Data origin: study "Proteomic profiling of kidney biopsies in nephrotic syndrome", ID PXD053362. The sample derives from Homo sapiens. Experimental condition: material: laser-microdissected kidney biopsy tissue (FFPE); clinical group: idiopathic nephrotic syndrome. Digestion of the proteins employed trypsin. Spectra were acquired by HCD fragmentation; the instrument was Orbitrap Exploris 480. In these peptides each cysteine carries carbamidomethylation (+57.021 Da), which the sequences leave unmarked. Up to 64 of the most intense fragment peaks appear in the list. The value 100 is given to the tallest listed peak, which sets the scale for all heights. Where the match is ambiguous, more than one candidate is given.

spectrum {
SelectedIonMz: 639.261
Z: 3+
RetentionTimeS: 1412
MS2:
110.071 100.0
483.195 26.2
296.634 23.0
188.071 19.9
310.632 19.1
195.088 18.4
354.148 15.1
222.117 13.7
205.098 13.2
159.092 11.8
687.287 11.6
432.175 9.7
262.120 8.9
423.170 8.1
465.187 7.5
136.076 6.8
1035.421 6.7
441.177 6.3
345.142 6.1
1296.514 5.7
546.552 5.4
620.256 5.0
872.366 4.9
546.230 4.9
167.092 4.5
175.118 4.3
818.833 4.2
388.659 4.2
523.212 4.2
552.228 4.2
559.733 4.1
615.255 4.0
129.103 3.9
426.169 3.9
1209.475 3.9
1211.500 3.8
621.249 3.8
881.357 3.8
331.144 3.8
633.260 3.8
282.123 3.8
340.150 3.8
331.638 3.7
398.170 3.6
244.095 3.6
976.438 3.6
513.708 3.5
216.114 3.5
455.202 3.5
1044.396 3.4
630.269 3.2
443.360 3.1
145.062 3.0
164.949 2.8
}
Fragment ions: y1 at 205.098, y2 at 262.120, y7 at 687.287, y9 at 872.366, y10 at 1035.421, y12 at 1209.475, y13 at 1296.514, b2 at 195.088, b3 at 282.123, b5 at 426.169, b6 at 483.195, b7 at 620.256, b7²⁺ at 310.632, b8²⁺ at 354.148, b10 at 881.357, b10²⁺ at 441.177, b11 at 1044.396, b13²⁺ at 615.255, y3-H2O at 331.144, b6-H2O at 465.187, b8-H2O²⁺ at 345.142, b9-H2O²⁺ at 388.659, b10-H2O²⁺ at 432.175, b11-H2O²⁺ at 513.708, b13-H2O at 1211.500, b18-H2O²⁺ at 818.833, a2 at 167.092, a6 at 455.202, parent-H2O³⁺ at 633.260, GS internal at 145.062, imm(H) at 110.071, imm(Y) at 136.076, imm(W) at 159.092
Plausible peptides: {"HGSGSGHSSSYGQHGSGSGW": "99%"}
Mods: none | Chemical formula: C78H106N28O30 | Calculated mass: 1914.7630 Da | Share of listed intensity explained: 72% | Cleavages seen: 11 of 19 | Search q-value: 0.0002 | Protein match: Hornerin (HRNR, Q86YZ3) | Taxon: Homo sapiens | Precursor neutral mass: 1914.761 Da | Specificity: one end was not made by the enzyme